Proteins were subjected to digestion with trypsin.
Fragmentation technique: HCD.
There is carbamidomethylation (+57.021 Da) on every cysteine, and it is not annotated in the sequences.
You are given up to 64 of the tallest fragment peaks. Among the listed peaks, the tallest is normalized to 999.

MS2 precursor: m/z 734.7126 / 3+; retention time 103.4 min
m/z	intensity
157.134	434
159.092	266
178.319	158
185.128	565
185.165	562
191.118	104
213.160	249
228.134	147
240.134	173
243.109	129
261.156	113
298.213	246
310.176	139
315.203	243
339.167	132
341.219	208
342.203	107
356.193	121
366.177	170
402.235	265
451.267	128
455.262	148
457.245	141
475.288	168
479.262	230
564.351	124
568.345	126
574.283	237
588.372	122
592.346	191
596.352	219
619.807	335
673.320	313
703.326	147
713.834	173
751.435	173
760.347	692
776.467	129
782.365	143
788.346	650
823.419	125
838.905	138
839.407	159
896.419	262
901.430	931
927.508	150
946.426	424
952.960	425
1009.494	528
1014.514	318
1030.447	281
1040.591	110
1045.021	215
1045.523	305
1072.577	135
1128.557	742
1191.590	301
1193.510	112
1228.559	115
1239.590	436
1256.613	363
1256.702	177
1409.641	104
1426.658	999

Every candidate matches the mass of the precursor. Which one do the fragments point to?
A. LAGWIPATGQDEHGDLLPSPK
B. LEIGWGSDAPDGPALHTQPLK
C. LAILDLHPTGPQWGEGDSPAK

Answer: C

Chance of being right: 0.99
Annotated peaks:
315.203: y3
402.235: y4
574.283: y6
703.326: y7
760.347: y8
946.426: y9
1228.559: y12
1426.658: y14
713.834: y14++
782.365: y15++
838.905: y16++
896.419: y17++
952.960: y18++
1009.494: y19++
1045.021: y20++
185.128: b2
298.213: b3
776.467: b7
1256.702: b12
1409.641: y14-NH3
157.134: a2
342.203: ILD internal
366.177: DLH internal
479.262: LDLH internal
159.092: W immonium
839.407: y16++ 13C
1045.523: y20++ 13C
Probably mixed in: IVQNLLDTDFYK (2+), giving b2 213.160, y2 310.176, b3 341.219, b4 455.262, y3 457.245, b5 568.345, y5 673.320, y6 788.346, y7 901.430, y8 1014.514, y9 1128.557, y10 1256.613